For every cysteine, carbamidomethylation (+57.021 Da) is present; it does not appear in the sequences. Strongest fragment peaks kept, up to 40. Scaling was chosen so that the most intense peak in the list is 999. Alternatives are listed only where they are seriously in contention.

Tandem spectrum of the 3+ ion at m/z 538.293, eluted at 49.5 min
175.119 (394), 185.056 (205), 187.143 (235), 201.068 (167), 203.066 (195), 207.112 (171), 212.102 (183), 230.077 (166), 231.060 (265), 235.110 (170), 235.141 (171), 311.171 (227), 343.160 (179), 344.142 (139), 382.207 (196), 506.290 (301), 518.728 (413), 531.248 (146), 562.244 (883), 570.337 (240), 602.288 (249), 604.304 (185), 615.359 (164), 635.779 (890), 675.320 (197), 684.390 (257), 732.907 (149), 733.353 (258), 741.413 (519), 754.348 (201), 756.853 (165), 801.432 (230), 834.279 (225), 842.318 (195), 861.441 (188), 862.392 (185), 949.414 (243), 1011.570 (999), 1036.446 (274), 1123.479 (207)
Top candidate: MNDIKPIWQRPSK
Conf.: 0.99
Modifications: none; Elemental formula: C72H117N21O19S; Intensity explained: 30%; Backbone bonds with an ion: 6 of 12; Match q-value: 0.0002; Source protein: Endoplasmin (Hsp90b1, G3HQM6); Order taken from the database: D3-I4, P6-I7, Q9-K13
Ion assignments: y_5 = 615.359 | y_6 = 801.432 | y_8 = 1011.570 | y_8(2+) = 506.290 | y_9(2+) = 570.337 | y_11(2+) = 684.390 | y_12(2+) = 741.413 | b_5 = 602.288 | y_12-17(2+) = 732.907 | int(NDI) = 343.160

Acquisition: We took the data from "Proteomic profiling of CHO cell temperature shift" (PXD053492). The sample material stems from Cricetulus griseus. Protein digestion was performed with trypsin. Note that the data were acquired on Orbitrap Eclipse with HCD fragmentation.